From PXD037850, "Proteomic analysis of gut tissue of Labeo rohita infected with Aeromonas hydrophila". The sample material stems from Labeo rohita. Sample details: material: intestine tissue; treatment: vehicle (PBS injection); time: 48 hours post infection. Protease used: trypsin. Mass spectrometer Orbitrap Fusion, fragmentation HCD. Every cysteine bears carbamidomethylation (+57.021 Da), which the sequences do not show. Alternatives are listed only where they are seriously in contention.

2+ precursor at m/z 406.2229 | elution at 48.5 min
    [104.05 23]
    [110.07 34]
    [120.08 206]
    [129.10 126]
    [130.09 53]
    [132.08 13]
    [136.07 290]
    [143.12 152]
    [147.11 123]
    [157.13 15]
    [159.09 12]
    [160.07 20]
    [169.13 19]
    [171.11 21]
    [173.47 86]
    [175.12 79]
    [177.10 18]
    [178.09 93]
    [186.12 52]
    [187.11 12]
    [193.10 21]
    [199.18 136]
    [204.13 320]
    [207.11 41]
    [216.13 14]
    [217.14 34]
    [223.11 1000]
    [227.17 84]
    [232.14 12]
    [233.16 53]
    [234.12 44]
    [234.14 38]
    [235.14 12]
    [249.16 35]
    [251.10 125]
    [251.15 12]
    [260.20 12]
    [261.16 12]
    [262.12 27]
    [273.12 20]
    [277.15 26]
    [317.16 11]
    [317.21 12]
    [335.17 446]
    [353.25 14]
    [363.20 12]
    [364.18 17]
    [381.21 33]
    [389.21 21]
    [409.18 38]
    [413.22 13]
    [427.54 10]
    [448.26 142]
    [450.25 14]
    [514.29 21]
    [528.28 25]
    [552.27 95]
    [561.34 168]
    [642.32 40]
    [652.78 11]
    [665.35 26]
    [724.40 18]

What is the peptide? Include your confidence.
SYLIMGK [99%]

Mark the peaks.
{"immonium M": 104.05, "y1-H2O": 129.10, "y1-NH3": 130.09, "immonium Y": 136.07, "y1": 147.11, "y2-H2O": 186.12, "y2-NH3": 187.11, "internal-LI-CO": 199.18, "y2": 204.13, "a2": 223.11, "internal-LI": 227.17, "internal-YL-CO": 249.16, "b2": 251.10, "internal-YL": 277.15, "y3-H2O": 317.16, "y3": 335.17, "b3": 364.18, "y4": 448.26, "y5": 561.34, "y6": 724.40}

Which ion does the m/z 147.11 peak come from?
m/z 147.11 = y1; the last residue (K), charge 1+.

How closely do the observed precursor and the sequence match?
Theoretical m/z 406.2228; mass error +0.4 ppm.

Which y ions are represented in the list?
y1, y2, y3, y4, y5 and y6.

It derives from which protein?
Complement C3-like protein (ROHU_027951, A0A498M8Y8), residues 1504 to 1510; it is shared, with other genes numbering 9.